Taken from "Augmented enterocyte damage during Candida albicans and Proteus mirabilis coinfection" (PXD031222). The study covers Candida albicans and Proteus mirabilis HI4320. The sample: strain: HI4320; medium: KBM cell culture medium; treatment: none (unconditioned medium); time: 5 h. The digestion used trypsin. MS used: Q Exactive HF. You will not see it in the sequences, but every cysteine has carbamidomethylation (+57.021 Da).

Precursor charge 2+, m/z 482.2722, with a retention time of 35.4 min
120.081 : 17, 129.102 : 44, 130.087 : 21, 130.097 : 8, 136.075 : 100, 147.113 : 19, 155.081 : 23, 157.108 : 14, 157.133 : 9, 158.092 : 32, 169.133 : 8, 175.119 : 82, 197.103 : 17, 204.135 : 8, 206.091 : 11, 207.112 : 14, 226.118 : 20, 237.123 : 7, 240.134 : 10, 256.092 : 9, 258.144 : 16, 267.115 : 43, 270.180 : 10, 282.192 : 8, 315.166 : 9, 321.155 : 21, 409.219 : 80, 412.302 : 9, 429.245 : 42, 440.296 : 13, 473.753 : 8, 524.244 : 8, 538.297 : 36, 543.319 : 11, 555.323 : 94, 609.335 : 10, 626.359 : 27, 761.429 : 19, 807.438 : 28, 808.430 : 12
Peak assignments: 175.119 = y1; 409.219 = y3; 524.244 = y4; 807.438 = y7; 440.296 = b4; 555.323 = b5; 626.359 = b6; 157.108 = y1-H2O; 158.092 = y1-NH3; 321.155 = y2-NH3; 197.103 = b2-NH3; 538.297 = b5-NH3; 609.335 = b6-NH3; 412.302 = a4; 473.753 = p-NH3 2+; 136.075 = imm(Y)
Interpretation: RGILDAYR
Posterior probability: 99%
Lower-ranked matches: nothing close
Modifications: none | Calculated monoisotopic mass: 962.5298 Da | Bonds covered: 5 of 7 | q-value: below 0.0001 | Order not shown by the fragments: G2-L4